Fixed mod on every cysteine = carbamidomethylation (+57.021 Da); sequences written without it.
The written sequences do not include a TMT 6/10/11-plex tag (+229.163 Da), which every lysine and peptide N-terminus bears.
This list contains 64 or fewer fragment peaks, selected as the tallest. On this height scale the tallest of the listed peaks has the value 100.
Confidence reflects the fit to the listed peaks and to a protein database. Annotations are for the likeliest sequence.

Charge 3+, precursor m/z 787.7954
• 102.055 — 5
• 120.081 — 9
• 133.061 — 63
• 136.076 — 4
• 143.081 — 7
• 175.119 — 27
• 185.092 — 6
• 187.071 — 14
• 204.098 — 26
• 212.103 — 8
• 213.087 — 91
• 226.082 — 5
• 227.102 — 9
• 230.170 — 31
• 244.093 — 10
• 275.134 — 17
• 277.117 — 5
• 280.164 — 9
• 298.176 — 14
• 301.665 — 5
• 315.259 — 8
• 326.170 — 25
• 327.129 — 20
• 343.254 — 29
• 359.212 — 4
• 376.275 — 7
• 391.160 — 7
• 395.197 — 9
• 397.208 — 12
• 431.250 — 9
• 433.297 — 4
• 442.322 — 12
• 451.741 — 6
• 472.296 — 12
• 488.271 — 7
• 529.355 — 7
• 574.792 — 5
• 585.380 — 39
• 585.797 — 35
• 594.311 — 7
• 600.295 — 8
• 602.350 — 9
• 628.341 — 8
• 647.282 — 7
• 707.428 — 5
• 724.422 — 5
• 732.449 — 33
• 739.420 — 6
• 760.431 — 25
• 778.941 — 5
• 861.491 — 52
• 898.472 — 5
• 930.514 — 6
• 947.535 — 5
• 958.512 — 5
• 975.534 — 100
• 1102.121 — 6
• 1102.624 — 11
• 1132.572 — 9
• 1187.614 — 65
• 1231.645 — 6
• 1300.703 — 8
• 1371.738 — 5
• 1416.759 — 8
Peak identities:
376.275 y1+ +K
433.297 y2+ +G
732.449 y5+ +EAV
739.420 y10++
343.254 b1+ +L
585.380 b3+ +LE
707.428 b8++
930.514 y7-H2O+
315.259 a1+
102.055 immonium E
230.170 tag ion
First choice: LLELWGKDESEAVGK
Conf.: very likely, 90%
PTMs: only the fixed ones | Molecular formula: C99[13C]12H180N21[15N]3O31 | Monoisotopic mass: 2360.3560 Da | Matched intensity: 17% | Bonds covered: 7 of 14 | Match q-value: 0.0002 | Measured neutral mass: 2360.364 Da | Order not fixed by the main ion series: L2-E3, L4-W5, G6-D8, E9-S10, E11-V13

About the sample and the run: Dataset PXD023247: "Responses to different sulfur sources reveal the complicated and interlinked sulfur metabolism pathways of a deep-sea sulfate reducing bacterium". The sample was prepared from Oceanidesulfovibrio marinus. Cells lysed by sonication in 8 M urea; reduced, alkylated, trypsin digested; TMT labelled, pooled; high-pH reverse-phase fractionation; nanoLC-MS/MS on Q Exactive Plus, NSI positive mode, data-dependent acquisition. Recorded for this sample: run type: fraction series; strain: CS1; material: cells. Protease for the digest: trypsin. Instrument = Q Exactive Plus; fragmentation = HCD.